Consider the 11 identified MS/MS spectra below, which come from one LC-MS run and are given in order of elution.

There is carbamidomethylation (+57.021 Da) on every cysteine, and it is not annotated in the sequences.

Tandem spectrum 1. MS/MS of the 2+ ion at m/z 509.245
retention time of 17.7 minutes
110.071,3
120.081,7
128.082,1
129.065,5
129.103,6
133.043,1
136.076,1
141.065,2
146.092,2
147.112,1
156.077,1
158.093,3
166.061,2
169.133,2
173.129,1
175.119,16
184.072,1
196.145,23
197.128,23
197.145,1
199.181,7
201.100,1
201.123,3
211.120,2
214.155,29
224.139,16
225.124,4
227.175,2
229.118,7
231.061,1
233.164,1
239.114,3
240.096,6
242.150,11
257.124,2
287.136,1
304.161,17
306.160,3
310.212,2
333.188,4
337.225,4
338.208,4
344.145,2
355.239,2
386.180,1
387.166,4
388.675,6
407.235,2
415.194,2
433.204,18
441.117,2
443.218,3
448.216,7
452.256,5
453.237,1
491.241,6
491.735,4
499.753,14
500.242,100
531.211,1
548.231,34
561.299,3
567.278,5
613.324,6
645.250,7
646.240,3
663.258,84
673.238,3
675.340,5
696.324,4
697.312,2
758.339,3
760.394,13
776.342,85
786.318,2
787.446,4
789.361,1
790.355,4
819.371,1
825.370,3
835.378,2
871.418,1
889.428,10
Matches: {"QLLDDEER": "very strong"}
PTMs: none | Order not shown by the fragments: none
Fragment matches:
prec-18(2+): 500.242
y6: 776.342
y5: 663.258
y4: 548.231
a2: 214.155
y3: 433.204
y2: 304.161
b2-18: 224.139
y1: 175.119
b2: 242.150
y7: 889.428
internal LD: 229.118
internal LL-28: 199.181
y5-18: 645.250
y6(2+): 388.675
b5-18: 567.278
b3-17: 338.208
b6-18: 696.324
b3-18: 337.225
b2-17: 225.124
internal LD-28: 201.123
y1-17: 158.093
b7-18: 825.370
y3-18: 415.194
internal LL: 227.175
internal LDD: 344.145
internal DD: 231.061
b4-17: 453.237
y7-18: 871.418
y2-17: 287.136

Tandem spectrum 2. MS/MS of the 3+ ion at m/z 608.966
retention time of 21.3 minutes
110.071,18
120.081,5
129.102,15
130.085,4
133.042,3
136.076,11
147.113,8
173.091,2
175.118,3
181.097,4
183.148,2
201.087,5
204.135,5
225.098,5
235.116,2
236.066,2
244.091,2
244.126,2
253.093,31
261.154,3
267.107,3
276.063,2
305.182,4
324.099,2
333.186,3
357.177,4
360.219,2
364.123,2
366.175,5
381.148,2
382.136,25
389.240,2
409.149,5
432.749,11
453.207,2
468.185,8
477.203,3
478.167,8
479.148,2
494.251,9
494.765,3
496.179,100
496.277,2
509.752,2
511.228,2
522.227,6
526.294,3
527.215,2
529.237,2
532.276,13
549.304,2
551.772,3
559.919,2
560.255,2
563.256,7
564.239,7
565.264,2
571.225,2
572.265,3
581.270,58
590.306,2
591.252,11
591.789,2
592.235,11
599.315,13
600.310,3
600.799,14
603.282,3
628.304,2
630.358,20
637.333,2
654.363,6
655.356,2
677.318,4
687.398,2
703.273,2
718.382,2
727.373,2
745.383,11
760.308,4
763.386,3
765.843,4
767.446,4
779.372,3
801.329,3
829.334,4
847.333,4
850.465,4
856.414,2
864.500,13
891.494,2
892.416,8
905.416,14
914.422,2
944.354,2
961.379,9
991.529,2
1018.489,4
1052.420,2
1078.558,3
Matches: {"KDEESGGGSNPLQHLEK": "very strong"}
PTMs: none | Order not shown by the fragments: K1-D2, E3-G6, L15-E16
Fragment matches:
imm H: 110.071
y1-18: 129.102
y7: 864.500
y7(2+): 432.749
b10: 961.379
y1: 147.113
y5: 654.363
b9-18: 829.334
b9: 847.333
y6: 767.446
b8: 760.308
y1-17: 130.085
y4: 526.294
prec-17(3+): 603.282
b5-18: 571.225
b10-17: 944.354
y5-17: 637.333
b2: 244.126
y11(2+): 590.306
y3: 389.240

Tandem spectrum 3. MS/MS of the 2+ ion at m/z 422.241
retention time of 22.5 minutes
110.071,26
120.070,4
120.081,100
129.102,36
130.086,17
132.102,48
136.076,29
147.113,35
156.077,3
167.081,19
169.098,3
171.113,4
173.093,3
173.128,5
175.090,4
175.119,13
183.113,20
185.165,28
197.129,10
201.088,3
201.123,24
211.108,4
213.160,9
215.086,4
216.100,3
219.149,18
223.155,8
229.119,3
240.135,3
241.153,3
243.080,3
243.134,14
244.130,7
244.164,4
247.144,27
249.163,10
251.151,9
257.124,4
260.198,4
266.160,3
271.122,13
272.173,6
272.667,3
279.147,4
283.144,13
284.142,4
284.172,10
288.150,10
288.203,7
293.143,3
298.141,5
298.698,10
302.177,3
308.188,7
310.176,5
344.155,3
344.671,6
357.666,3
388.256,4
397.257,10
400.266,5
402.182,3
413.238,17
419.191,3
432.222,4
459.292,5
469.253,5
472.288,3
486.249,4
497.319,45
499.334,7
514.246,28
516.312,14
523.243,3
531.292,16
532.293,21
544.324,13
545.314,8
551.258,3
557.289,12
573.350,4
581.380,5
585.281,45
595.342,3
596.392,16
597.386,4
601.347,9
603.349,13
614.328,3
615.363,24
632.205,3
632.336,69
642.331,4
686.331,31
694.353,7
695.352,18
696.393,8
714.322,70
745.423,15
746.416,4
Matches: {"EVAFLHK": "strong"}
PTMs: none | Order not shown by the fragments: E1-V2
Fragment matches:
imm F: 120.081
y1-18: 129.102
y1: 147.113
imm H: 110.071
a2: 201.123
y5: 615.363
prec-18(2+): 413.238
y1-17: 130.086
y4: 544.324
y2: 284.172
y3: 397.257
y5(2+): 308.188
b2-18: 211.108
y2-18: 266.160
y4(2+): 272.667
b2: 229.119

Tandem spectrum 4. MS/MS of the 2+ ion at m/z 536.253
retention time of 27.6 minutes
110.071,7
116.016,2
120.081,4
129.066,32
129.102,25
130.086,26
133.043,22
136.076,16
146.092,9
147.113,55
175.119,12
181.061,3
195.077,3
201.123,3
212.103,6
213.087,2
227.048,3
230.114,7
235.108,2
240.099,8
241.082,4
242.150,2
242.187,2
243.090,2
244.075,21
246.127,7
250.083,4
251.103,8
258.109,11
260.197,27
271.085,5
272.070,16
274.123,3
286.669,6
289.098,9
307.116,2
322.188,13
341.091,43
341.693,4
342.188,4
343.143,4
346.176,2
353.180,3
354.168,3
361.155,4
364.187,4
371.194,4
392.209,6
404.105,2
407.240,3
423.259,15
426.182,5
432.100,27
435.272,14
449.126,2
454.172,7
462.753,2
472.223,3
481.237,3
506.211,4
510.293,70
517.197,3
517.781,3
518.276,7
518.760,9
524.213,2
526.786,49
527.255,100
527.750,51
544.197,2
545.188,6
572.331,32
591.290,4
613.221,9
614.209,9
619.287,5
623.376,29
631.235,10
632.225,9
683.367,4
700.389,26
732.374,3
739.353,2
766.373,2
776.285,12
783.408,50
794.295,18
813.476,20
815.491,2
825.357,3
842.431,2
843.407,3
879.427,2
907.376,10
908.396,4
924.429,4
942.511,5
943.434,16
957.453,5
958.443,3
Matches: {"QCCISYLK": "very strong"}
PTMs: only the fixed ones | Order not shown by the fragments: none
Fragment matches:
y4: 510.293
y1: 147.113
y6: 783.408
y5: 623.376
y2: 260.197
b3-17: 432.100
y1-17: 130.086
y1-18: 129.102
imm C(cam): 133.043
b6-18: 794.295
b2-17: 272.070
imm Y: 136.076
y7: 943.434
y3: 423.259
b5-18: 631.235
b7-18: 907.376
b2: 289.098
internal SY: 251.103
internal CI-28: 246.127
y6(2+): 392.209
b4-17: 545.188
b2-18: 271.085
internal CIS-18: 343.143
internal ISY: 364.187
internal CIS: 361.155
y7(2+): 472.223
internal IS: 201.123
internal CI: 274.123
y6-17: 766.373
b4-18: 544.197
internal ISY-18: 346.176
y2-18: 242.187
b3: 449.126
Further peaks fit a co-eluting peptide: QEIQHLFR (2+), giving y1 175.119, b2 258.109, y2 322.188, b3 371.194, y3 435.272, y4 572.331, y5 700.389, y6 813.476, y7 942.511

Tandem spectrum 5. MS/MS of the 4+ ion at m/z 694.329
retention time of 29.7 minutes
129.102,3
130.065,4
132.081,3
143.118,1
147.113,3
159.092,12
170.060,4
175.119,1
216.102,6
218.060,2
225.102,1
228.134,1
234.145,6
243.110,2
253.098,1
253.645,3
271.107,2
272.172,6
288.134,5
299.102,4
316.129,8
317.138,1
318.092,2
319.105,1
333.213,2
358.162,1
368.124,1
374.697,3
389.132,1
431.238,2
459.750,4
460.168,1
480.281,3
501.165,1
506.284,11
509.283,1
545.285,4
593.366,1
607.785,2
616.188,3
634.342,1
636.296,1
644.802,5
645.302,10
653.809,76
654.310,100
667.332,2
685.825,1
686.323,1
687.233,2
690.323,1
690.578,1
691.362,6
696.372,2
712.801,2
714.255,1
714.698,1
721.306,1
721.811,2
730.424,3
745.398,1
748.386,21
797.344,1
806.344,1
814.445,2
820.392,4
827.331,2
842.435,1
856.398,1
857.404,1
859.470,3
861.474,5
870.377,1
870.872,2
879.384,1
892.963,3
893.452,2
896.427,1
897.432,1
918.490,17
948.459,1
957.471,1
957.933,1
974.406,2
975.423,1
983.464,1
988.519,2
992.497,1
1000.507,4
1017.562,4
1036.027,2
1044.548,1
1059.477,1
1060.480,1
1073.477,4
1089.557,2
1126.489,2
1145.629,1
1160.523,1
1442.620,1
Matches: {"WESDDAASQTGHGVSTQVGLGGQPHPR": "very strong"}
PTMs: none | Order not shown by the fragments: W1-E2, S3-D5, S8-Q9, G11-H12, G13-V14, S15-T16, P24-H25
Fragment matches:
y7: 748.386
y9: 918.490
imm W: 159.092
y4: 506.284
b2: 316.129
y6: 691.362
y2: 272.172
y8: 861.474
a2: 288.134
y20(2+): 1000.507
y10: 1017.562
y9(2+): 459.750
y25(3+): 820.392
y7(2+): 374.697
y4(2+): 253.645
y18(2+): 892.963
y8(2+): 431.238
y21(2+): 1036.027
internal SDD: 318.092
b23-17(2+): 1126.489
internal GGQ: 243.110
internal SDDA: 389.132
y17(2+): 842.435
y10(2+): 509.283
b16-18(2+): 806.344
internal GLG: 228.134
y22(3+): 714.698
y5: 634.342
y11: 1145.629
y15(2+): 745.398
b14(2+): 721.306
y1: 175.119

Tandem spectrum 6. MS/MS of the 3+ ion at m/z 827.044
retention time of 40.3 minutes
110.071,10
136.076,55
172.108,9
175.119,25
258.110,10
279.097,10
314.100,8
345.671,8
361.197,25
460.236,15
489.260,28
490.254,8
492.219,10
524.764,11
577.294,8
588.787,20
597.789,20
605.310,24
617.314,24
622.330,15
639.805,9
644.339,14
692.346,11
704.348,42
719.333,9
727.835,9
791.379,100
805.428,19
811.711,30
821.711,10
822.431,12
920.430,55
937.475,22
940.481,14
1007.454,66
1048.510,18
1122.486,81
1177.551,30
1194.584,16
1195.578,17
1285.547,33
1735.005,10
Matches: {"QAATHISLDQEYDSESSQQWR": "very strong"}
PTMs: none | Order not shown by the fragments: Q1-I6, S7-L8, Q10-E11
Fragment matches:
y6: 791.379
y9: 1122.486
y8: 1007.454
imm Y: 136.076
y7: 920.430
y5: 704.348
y10: 1285.547
b11-17: 1177.551
y3: 489.260
y2: 361.197
y1: 175.119
y4: 617.314
b6-17: 605.310
b9: 937.475
b11-18(2+): 588.787
b11(2+): 597.789
b8-17: 805.428
b10-17: 1048.510
b11 isotope: 1195.578
b11: 1194.584
b9-18(2+): 460.236
b6: 622.330
b8: 822.431
b7-17: 692.346
b10-17(2+): 524.764
imm H: 110.071
b5-17: 492.219
internal QE: 258.110
internal YD: 279.097
a2: 172.108
b13-18(2+): 727.835

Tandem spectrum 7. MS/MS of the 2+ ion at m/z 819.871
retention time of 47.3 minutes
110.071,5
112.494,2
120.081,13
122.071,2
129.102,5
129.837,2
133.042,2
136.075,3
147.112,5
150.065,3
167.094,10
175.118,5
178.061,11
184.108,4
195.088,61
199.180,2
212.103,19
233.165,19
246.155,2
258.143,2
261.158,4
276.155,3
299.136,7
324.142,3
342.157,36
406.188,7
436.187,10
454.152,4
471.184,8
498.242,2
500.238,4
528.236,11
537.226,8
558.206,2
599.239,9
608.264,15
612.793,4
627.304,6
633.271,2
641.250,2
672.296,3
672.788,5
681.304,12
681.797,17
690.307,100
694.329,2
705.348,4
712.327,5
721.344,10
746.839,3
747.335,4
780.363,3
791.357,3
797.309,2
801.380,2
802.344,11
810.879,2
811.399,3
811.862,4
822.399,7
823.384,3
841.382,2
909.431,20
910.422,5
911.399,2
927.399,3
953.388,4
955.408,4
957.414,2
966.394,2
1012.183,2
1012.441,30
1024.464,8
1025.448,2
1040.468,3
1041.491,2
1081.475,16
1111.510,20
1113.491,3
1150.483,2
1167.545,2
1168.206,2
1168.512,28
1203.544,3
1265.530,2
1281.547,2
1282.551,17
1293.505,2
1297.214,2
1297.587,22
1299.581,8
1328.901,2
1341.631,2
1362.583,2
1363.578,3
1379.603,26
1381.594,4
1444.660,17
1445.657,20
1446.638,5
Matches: {"GHFWVGNELYCEK": "very strong"}
PTMs: only the fixed ones | Order not shown by the fragments: none
Fragment matches:
b2: 195.088
b3: 342.157
y8: 1012.441
y10: 1297.587
y11 isotope: 1445.657
y9: 1111.510
y11: 1444.660
imm F: 120.081
b4: 528.236
a2: 167.094
y3: 436.187
y4: 599.239
b5: 627.304
imm H: 110.071
y1: 147.112
y1-18: 129.102
y5: 712.327
a4: 500.238
y7: 955.408
b8: 927.399
y2: 276.155
b3-18: 324.142
y12(2+): 791.357
b10: 1203.544
imm Y: 136.075
b7-18: 780.363
b11: 1363.578
y2-18: 258.143
prec-18(2+): 810.879
y5-18: 694.329
y6: 841.382
imm C(cam): 133.042

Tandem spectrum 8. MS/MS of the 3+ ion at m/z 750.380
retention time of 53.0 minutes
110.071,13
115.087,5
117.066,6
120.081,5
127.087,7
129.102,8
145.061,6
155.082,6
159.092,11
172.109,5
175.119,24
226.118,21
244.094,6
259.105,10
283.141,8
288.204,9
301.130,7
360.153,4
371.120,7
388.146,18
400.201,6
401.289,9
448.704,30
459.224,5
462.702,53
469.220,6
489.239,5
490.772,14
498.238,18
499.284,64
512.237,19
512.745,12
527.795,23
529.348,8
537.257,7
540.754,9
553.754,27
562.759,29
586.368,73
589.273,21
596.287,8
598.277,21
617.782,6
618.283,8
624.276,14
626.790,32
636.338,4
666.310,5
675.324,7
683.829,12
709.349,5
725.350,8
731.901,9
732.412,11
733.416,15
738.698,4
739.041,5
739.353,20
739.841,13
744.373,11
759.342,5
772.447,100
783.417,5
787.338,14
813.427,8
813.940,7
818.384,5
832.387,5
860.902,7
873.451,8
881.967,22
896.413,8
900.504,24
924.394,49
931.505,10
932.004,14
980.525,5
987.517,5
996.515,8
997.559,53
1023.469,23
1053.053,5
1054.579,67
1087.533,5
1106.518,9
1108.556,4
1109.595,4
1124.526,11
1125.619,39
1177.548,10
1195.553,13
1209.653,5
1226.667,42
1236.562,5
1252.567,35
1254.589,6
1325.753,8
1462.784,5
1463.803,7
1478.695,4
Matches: {"SGNEVHYHVTAGPQWGQLLR": "very strong"}
PTMs: none | Order not shown by the fragments: S1-G2
Fragment matches:
y6: 772.447
y5: 586.368
y9: 1054.579
y8(2+): 499.284
y8: 997.559
b8(2+): 462.702
b8: 924.394
y11: 1226.667
y10: 1125.619
b12: 1252.567
b12(2+): 626.790
b10(2+): 562.759
b10-18(2+): 553.754
y7: 900.504
y1: 175.119
y9(2+): 527.795
b9: 1023.469
y15(2+): 881.967
internal PQ: 226.118
b11-18(2+): 589.273
b11(2+): 598.277
b14(2+): 739.353
b9(2+): 512.237
b4: 388.146
b6: 624.276
y16(2+) isotope: 932.004
y8-17(2+): 490.772
b7: 787.338
b11: 1195.553
imm H: 110.071
imm W: 159.092
b10: 1124.526
prec-18(3+): 744.373
y16(2+): 931.505
b3: 259.105
b11-18: 1177.548
y2: 288.204
y3: 401.289
y13(2+): 731.901
b10-18: 1106.518
internal GPQ: 283.141
b12-17(2+): 618.283
y12: 1325.753
y4: 529.348
y14(2+): 813.427
y15-17(2+): 873.451
b4-17: 371.120
internal HY: 301.130
internal VHYH: 537.257
b13(2+): 675.324
b16(2+): 860.902
internal GP-28: 127.087
b12-18(2+): 617.782
a2: 117.066
internal GP: 155.082
internal VHY: 400.201
internal NE: 244.094
b2: 145.061
internal GPQW: 469.220
y11-17: 1209.653
y18(2+): 1053.053
y8-17: 980.525
y17-17(2+): 987.517
b15(2+): 832.387
a7: 759.342
y13: 1462.784
b13-18(2+): 666.310
a4: 360.153

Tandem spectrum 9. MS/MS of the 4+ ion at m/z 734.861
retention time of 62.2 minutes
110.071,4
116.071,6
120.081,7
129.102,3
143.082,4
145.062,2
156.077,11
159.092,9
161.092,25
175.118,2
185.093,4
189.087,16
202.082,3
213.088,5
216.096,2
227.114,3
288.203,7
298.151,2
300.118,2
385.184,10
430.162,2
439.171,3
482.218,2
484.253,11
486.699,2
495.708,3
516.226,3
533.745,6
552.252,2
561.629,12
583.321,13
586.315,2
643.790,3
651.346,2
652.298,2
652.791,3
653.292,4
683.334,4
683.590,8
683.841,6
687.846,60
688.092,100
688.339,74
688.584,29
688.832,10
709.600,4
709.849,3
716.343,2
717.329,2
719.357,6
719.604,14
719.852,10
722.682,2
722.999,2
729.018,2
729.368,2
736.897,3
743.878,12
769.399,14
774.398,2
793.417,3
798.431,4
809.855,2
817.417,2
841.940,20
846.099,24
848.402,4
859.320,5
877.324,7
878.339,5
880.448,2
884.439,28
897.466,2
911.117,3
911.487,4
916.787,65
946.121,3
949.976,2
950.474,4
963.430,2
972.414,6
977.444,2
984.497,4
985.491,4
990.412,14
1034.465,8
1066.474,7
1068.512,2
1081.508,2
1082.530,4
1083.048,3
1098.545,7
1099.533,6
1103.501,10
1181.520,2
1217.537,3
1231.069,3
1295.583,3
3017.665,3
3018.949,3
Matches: {"TSPDSERPPASEPVWERPWSVEEIR": "very strong"}
PTMs: none | Order not shown by the fragments: S5-P9, S11-E12, W15-E16, R17-E23
Fragment matches:
y23(4+) isotope: 688.092
y23(4+) 2nd isotope: 688.339
y23(3+): 916.787
y23(4+): 687.846
y23(4+) 3rd isotope: 688.584
y22(3+): 884.439
a2: 161.092
y21(3+): 846.099
y13(2+): 841.940
b2: 189.087
y13(3+): 561.629
y11(2+): 743.878
imm W: 159.092
y2: 288.203
y15(2+) isotope: 950.474
y16(2+): 985.491
y24(4+): 709.600
y12(2+): 793.417
y24(4+) isotope: 709.849
y15(2+): 949.976
y1: 175.118
y14-18(2+): 897.466
b14-17(2+): 717.329
y9(2+): 586.315
internal SPD: 300.118

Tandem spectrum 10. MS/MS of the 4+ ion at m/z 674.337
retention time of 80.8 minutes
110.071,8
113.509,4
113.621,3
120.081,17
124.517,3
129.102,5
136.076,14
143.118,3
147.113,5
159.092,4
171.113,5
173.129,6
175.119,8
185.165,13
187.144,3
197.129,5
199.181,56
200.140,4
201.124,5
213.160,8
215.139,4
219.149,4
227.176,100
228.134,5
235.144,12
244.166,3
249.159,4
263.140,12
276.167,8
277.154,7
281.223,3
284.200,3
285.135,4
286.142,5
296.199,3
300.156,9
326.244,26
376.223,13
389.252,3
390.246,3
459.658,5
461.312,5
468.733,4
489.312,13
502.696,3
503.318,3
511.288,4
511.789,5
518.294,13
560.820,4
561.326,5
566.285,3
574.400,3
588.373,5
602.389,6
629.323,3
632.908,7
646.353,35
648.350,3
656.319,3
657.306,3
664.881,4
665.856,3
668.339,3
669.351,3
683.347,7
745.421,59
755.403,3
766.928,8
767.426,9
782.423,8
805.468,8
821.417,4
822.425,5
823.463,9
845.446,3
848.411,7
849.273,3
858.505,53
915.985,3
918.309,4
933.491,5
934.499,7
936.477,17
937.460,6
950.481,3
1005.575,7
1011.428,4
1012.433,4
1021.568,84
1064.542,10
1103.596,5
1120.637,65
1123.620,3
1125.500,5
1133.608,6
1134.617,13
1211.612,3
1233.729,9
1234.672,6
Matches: {"M[Oxidation]HDYDGNSLLDGLELSIAITHVHK": "strong"}
PTMs: oxidation on M1 | Order not shown by the fragments: M1-N7, S8-L9, D11-L15, S16-I17, A18-H23
Fragment matches:
imm Y: 136.076
y15(2+): 823.463
y14(2+) isotope: 767.426
imm H: 110.071
y14(2+): 766.928
y7: 805.468
y9: 1005.575
y1-18: 129.102
y1: 147.113
b8-18(2+): 459.658
b8-18: 918.309
b7: 849.273

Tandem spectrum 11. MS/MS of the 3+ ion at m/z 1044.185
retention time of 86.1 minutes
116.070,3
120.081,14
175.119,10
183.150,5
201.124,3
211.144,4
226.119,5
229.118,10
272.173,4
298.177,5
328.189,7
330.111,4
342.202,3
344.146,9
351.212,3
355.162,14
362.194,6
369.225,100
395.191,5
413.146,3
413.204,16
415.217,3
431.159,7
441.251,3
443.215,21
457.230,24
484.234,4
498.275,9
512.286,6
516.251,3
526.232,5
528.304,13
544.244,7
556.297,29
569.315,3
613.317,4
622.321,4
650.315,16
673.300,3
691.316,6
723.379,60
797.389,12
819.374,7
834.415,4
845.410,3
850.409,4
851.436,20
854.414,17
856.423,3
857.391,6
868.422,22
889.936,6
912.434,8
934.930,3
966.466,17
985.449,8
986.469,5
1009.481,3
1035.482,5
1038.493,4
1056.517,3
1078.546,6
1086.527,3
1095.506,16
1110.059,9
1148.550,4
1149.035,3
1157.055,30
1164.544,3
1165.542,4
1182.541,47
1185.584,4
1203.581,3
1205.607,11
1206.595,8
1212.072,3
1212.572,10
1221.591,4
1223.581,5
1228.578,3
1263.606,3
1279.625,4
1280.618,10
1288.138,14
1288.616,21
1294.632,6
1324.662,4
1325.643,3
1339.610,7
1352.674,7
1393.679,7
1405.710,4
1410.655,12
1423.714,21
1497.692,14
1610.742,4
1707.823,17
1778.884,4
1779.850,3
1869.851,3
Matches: {"LDLDVPDSGPPVFAPLSDISEDQPQEPPR": "very strong"}
PTMs: none | Order not shown by the fragments: L1-D2, P6-G9, P11-V12, P15-L16, D18-I19, P24-E26
Fragment matches:
y3: 369.225
y6: 723.379
y10: 1182.541
b5: 556.297
b4: 457.230
b14: 1423.714
internal DLDV: 443.215
y7: 851.436
y15: 1707.823
y15(2+): 854.414
y8: 966.466
internal PLSD: 413.204
y9: 1095.506
imm F: 120.081
y13: 1497.692
internal PQE: 355.162
a5: 528.304
y12: 1410.655
b12: 1205.607
y1: 175.119
b2: 229.118
y20(2+): 1110.059
internal DLD: 344.146
b9: 912.434
b13: 1352.674
internal LDV: 328.189
y6(2+): 362.194
internal PPVFA: 512.286
y16(2+): 889.936
internal QP: 226.119
internal PL-28: 183.150
internal PLS: 298.177
y7-17: 834.415
internal PL: 211.144
b14-18: 1405.710
internal PLSDIS: 613.317
y2: 272.173
y3-18: 351.212
a2: 201.124
b10: 1009.481
b3: 342.202
internal PPVF: 441.251
y15-18(2+): 845.410

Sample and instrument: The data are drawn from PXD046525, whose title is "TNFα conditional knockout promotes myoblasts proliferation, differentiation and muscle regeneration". The sample was obtained from Mus musculus. Recorded for this sample: material: primary myoblasts; genotype: floxed control (Tnf flox); time: 2 days differentiation; extract: cytoplasmic protein fraction. The digesting enzyme was trypsin. For these measurements the instrument was Orbitrap Exploris 480 and fragmentation was done by HCD.